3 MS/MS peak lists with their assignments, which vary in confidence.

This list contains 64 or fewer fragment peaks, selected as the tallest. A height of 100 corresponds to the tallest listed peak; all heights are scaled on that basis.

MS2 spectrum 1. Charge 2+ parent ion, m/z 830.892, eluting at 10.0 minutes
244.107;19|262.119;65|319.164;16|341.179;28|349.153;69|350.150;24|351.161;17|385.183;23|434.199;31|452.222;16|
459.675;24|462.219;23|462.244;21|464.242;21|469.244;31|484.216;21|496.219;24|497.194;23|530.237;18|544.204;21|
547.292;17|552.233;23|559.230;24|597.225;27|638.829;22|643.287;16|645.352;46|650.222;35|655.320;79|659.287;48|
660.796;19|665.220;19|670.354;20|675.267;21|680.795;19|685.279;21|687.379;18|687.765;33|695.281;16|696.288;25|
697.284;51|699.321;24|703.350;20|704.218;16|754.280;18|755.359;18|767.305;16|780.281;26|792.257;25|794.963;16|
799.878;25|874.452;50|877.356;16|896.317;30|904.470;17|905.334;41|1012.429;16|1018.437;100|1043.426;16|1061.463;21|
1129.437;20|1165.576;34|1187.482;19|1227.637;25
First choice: unknown
Measured neutral mass: 1659.769 Da

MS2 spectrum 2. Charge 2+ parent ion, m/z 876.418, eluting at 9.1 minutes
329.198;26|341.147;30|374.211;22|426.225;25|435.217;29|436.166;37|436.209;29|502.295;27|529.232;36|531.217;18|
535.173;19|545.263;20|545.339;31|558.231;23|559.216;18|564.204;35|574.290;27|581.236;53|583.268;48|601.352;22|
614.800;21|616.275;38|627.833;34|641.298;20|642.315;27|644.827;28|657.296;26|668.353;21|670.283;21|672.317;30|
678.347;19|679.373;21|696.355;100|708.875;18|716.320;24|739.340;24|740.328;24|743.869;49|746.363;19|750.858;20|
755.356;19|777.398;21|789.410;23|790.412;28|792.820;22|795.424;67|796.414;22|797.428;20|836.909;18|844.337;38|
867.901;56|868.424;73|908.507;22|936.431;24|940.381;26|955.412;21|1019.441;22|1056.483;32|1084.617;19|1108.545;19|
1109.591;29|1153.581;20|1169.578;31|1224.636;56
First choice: YAFM[Oxidation]GGSNLVIFN[Deamidated]SSK
Certainty: 40%
Measured neutral mass: 1750.821 Da
Annotation:
436.209  y4
583.268  y5
678.347  y6-18
696.355  y6
750.858  y14-17(2+)
795.424  y7
844.337  b8
867.901  p-17(2+)
908.507  y8
940.381  b9-17
1056.483  b10
1109.591  y10
1169.578  b11

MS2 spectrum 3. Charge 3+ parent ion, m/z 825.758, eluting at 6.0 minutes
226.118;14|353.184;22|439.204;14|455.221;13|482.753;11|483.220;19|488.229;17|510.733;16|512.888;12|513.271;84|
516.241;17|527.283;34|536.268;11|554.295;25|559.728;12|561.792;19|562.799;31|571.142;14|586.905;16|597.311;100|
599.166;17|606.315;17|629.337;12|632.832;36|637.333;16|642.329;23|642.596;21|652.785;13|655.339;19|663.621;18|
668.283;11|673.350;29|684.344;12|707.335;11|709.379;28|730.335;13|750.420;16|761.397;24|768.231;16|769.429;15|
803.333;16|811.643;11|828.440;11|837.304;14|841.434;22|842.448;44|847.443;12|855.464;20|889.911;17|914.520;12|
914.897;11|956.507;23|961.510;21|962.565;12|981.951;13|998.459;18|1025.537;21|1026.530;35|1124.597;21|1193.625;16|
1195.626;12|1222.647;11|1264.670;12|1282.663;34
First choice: ASAPQVTLSTPSAAPAPSPAPAQETK
Certainty: 90%
Measured neutral mass: 2474.252 Da
Annotation:
353.184  int PAPS
455.221  b5
488.229  y4-17
513.271  y10(2+)
554.295  b6
597.311  y12(2+)
632.832  y13(2+)
637.333  b7-18
655.339  b7
673.350  y6
750.420  b8-18
841.434  y8
855.464  b9
956.507  b10
961.510  y20(2+)
1025.537  y10
1193.625  y12
1264.670  y13
1282.663  b14

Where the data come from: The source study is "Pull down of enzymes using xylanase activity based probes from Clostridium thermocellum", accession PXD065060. The sample comes from Acetivibrio thermocellus DSM 2360. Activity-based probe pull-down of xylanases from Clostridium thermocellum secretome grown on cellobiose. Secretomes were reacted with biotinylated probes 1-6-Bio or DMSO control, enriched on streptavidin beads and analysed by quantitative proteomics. The sample: strain: DSM 2360; material: secretome; medium: MTC medium with cellobiose; treatment: vehicle (DMSO). Cleaved with trypsin. Instrument | timsTOF HT.